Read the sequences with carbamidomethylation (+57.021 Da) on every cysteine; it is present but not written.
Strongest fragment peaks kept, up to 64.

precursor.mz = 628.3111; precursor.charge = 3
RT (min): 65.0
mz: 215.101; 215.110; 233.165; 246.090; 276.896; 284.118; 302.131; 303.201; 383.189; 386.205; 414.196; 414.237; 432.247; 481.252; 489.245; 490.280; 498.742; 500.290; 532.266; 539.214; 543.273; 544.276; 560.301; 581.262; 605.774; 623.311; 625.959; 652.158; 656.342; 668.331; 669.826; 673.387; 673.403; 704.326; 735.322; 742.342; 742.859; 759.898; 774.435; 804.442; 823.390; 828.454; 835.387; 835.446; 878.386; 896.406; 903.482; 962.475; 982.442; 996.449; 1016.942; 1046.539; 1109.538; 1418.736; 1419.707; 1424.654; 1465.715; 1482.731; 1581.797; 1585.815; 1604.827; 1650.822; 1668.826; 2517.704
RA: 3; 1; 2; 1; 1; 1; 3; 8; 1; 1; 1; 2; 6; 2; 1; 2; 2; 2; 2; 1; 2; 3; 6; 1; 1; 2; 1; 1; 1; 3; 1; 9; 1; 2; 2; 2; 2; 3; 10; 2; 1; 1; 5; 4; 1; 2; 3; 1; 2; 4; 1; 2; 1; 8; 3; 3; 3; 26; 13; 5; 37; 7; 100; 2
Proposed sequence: DVSVFRM[Oxidation]EETLQEGVK (0.99)
Chemical formula: C80H131N21O29S; Theoretical neutral mass: 1881.9142 Da; Intensity explained: 76%; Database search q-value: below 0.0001; Protein match: Probable succinate dehydrogenase [ubiquinone] flavoprotein subunit, mitochondrial (sdh1, Q9UTJ7); Location: 516-531; Protein's organism: Schizosaccharomyces pombe; Neutral mass: 1881.911 Da; Order taken from the database: D1-V2, R6-E8, G14-K16
Assignments: y3+ = 303.201; y4+ = 432.247; y5+ = 560.301; y6+ = 673.387; y7+ = 774.435; y8+ = 903.482; y11++ = 668.331; y12+ = 1482.731; y13+ = 1581.797; y14+ = 1668.826; b2+ = 215.101; b3+ = 302.131; b10++ = 605.774; y4-H2O+ = 414.237; y5-NH3+ = 543.273; y12-CH4SO+ = 1418.736; y12-NH3+ = 1465.715; y14-CH4SO+ = 1604.827; y14-H2O+ = 1650.822; b4-H2O+ = 383.189; internal QEGV = 414.196; internal SVFR = 490.280

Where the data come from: The sample was sourced from Schizosaccharomyces pombe 927. Anti-cMyc immunoprecipitation from mitochondria (Mg2+), short SDS-PAGE migration, Coomassie staining, in-gel trypsin digestion; nanoElute C18 Aurora column 100 min gradient, timsTOF Pro PASEF DDA, m/z 100-1700. Sample conditions: material: mitochondria; extract: anti-cMyc immunoprecipitate. For digestion, trypsin was used. Data acquired on timsTOF Pro.